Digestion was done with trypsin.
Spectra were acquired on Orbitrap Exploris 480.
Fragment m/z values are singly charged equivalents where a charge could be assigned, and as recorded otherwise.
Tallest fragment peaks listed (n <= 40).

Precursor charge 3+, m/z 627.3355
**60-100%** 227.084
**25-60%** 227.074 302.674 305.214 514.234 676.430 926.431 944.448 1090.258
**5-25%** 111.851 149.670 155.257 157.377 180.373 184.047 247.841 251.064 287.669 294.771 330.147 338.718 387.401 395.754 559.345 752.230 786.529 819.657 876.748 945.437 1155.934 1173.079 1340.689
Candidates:
1. [TMTpro]-FC[Carbamidomethyl]TGSSIM[Oxidation]PQK[TMTpro] - tentative, 60%
Neutral mass: 1878.985 Da
Peaks accounted for:
- 676.430: y(3)
- 338.718: y(3) 2+
- 944.448: b(6)
- 926.431: b(6)-H2O
- 305.214: cleaved tag